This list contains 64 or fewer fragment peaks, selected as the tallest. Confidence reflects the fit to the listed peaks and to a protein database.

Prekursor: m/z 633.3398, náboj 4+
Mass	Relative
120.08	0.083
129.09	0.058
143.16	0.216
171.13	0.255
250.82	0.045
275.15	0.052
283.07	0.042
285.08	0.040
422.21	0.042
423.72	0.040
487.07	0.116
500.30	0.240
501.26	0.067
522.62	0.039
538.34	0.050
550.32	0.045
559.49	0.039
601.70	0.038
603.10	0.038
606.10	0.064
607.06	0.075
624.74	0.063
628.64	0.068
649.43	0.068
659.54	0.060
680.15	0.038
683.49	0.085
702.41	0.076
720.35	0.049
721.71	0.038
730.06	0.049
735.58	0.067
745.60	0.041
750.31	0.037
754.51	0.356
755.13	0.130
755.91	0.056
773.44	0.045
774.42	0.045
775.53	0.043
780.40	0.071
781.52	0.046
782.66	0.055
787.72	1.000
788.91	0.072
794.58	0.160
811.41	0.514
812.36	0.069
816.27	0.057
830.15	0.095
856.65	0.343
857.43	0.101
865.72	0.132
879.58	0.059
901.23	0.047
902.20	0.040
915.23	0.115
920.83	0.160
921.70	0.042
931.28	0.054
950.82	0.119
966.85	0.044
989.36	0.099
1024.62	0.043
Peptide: VAVGGVAHKPWRVEAAEAAMPQGAK (almost certain)
Error: +1.0 ppm | Neutral mass: 2529.330 Da | Stretches of unproven order: G4-V6, P10-E17, P21-Q22, G23-K25
Fragment matches: 275.15 y_3, 500.30 y_5, 702.41 y_7, 773.44 y_8, 856.65 y_16++, 920.83 y_17++, 989.36 y_18++, 1024.62 y_19++, 683.49 y_19+++, 754.51 y_22+++, 787.72 y_23+++, 811.41 y_24+++, 171.13 b_2, 879.58 b_17++, 915.23 b_18++, 950.82 b_19++, 143.16 a_2, 501.26 y_5 13C

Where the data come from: The study covers Rhizobium sp. Leaf68 and Sphingomonas sp. Leaf257. Enzyme used for proteolysis: trypsin. The instrument was Orbitrap Fusion, and the fragmentation method was HCD. MS2 resolution: low (0.5 m/z tolerance).